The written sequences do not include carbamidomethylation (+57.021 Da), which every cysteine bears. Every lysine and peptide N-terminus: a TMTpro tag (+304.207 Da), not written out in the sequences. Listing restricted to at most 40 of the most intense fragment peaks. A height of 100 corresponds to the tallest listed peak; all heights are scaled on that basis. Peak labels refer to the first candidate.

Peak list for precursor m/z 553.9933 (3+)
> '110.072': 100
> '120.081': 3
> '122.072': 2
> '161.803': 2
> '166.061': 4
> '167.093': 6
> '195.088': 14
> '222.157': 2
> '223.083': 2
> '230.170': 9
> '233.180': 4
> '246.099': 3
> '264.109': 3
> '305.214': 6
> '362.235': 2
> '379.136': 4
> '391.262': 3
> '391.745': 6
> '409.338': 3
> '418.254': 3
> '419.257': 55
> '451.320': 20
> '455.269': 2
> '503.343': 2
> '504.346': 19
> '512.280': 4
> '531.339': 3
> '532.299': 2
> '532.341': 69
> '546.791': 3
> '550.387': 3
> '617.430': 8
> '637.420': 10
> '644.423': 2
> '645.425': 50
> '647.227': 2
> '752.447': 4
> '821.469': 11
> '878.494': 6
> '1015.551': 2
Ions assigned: y1 +K (451.320); y2 +V (550.387); y3 +S (637.420); y4 +D (752.447); y5 +S(-18.01) (821.469); y6 +G (878.494); y7 +H (1015.551); b1 +N (419.257); b2 +I (532.341); b3 +I (645.425); b4^2 +H (391.745); b7^2 +GS(-18.01)D (512.280); b8-H2O^2 (546.791); a1 (391.262); a2 (504.346); a3 (617.430); int HG-CO (167.093); int HG (195.088); int HGS(-18.01)-H2O (246.099); int HGS(-18.01) (264.109); int HGS(-18.01)D (379.136); imm(H) (110.072); intact tag (305.214)
Candidate: NIIHGS(-18.01)DSVK
Conf.: good, 85%
Not ruled out: none of these, speculative, 15%
Modified residues: dehydration on S6 | Formula: C61[13C]14H124N16[15N]4O21 | Calculated mass: 1658.9601 Da | Mass error: -1.2 ppm | Share of listed intensity explained: 90% | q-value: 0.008 | Order not fixed by the main ion series: none

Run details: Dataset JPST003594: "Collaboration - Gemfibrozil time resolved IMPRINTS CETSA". Species sampled: Homo sapiens. PC3 cells treated with gemfibrozil or DMSO, heat-challenged at several temperatures, soluble proteins digested, TMT16 labelled and pooled per temperature, fractionated offline, analysed on a Q Exactive. Sample details: strain: PC3; fraction: 12. Protease used: trypsin. Tandem mass spectra were obtained on Q Exactive by means of HCD fragmentation.